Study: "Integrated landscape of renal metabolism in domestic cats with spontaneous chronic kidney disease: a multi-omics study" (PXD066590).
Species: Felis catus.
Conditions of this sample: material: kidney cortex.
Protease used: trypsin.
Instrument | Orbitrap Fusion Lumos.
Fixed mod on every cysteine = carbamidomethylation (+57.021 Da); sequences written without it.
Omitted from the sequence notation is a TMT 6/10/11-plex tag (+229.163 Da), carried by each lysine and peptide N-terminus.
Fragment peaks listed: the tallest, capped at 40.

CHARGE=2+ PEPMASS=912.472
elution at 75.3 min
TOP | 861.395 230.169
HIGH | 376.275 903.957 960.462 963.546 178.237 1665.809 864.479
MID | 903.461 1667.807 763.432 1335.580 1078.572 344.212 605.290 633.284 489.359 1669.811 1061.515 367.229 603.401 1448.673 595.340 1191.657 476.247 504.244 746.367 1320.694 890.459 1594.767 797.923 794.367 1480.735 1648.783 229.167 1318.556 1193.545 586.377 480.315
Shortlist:
- NCELDVTCNIK (prob. 0.99)
Matched intensity: 78%
Bonds covered: 10 of 10
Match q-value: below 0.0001
Protein match: Coagulation factor IX (F9, Q6SA95)
Measured neutral mass: 1822.929 Da
What each peak is:
intact tag: 230.169
b1: 344.212
y1: 376.275
a2: 476.247
y2: 489.359
b2: 504.244
y3-NH3: 586.377
y3: 603.401
a3: 605.290
b3: 633.284
b4: 746.367
y4: 763.432
b5: 861.395
y5: 864.479
parent-H2O^2: 903.461
parent-NH3^2: 903.957
b6: 960.462
y6: 963.546
b7: 1061.515
y7: 1078.572
y8: 1191.657
b9-NH3: 1318.556
y9: 1320.694
b9: 1335.580
b10: 1448.673
y10: 1480.735